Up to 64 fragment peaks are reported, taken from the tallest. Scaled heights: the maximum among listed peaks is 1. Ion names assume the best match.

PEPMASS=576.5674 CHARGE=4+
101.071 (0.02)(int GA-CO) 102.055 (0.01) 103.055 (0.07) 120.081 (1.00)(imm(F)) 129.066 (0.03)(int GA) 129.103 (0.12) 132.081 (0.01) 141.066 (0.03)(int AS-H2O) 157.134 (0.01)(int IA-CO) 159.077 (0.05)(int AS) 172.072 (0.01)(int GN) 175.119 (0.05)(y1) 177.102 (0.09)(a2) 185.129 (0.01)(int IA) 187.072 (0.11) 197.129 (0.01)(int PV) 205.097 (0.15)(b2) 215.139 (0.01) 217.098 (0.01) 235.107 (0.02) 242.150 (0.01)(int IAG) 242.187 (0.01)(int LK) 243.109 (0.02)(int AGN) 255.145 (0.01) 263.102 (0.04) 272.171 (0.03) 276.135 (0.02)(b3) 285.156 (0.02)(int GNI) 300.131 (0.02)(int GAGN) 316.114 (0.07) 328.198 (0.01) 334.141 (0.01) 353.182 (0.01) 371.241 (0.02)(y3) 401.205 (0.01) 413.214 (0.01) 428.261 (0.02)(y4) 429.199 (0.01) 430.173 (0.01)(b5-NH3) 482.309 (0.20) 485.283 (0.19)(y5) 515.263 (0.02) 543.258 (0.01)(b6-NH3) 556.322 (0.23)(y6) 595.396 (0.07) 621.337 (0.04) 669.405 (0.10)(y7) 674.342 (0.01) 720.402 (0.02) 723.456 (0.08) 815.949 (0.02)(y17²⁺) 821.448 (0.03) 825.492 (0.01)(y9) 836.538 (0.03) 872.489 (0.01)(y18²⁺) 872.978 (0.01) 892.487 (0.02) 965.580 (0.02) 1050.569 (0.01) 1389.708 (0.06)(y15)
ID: FGAGNILLKPASEGTGVIAGGPVR and a sodium ion in place of a proton (+21.982 Da), position not fixed by the fragments
Probability correct: 0.90
Protein match: Small ribosomal subunit protein uS5 (rpsE, P21467)
Observed mass: 2302.240 Da

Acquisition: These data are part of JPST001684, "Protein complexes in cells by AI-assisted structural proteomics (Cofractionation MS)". Source organism: Bacillus subtilis subsp. subtilis str. 168. Conditions of this sample: strain: 168. Proteins were proteolysed with trypsin. The peptides were measured on Q Exactive.